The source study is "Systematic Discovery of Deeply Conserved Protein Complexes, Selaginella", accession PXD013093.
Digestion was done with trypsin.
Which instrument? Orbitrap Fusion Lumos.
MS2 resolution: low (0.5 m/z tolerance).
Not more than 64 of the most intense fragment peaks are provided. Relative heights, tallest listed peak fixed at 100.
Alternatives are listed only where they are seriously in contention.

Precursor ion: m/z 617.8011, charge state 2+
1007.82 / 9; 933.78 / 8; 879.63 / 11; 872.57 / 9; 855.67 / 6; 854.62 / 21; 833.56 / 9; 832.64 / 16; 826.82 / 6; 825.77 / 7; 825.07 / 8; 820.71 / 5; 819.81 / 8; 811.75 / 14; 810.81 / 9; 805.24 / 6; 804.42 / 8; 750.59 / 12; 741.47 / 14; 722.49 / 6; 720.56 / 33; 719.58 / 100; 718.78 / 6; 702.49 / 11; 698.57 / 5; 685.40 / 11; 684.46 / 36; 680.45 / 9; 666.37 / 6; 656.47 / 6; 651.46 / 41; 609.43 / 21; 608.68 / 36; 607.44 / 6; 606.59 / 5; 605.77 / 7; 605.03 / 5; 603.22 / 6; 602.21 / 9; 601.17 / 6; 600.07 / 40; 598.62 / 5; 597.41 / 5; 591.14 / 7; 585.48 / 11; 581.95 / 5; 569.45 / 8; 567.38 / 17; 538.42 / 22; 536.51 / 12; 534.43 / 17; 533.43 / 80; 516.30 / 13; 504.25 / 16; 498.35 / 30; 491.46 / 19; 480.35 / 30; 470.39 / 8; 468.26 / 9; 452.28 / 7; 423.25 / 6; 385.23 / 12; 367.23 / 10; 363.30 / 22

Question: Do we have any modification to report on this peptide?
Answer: None to report.

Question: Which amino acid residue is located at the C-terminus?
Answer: Lysine (K)

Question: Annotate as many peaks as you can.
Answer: 363.30 [y3] | 385.23 [b4-H2O] | 498.35 [b5-H2O] | 533.43 [y5] | 534.43 [y5+i] | 608.68 [parent-H2O(2+)] | 684.46 [b6-H2O] | 685.40 [b6-H2O+i] | 702.49 [b6] | 719.58 [y6] | 720.56 [y6+i] | 741.47 [b7-H2O] | 832.64 [y7] | 833.56 [y7+i] | 854.62 [b8-H2O] | 855.67 [b8-H2O+i] | 872.57 [b8] | 933.78 [y8]

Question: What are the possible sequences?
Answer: EGDTLWGLSEK (almost certain)

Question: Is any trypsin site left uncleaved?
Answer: Missed cleavages: none.

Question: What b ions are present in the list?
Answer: b6 and b8.

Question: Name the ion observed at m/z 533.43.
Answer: At m/z 533.43: y5, corresponding to the last 5 residues (GLSEK), charge 1+.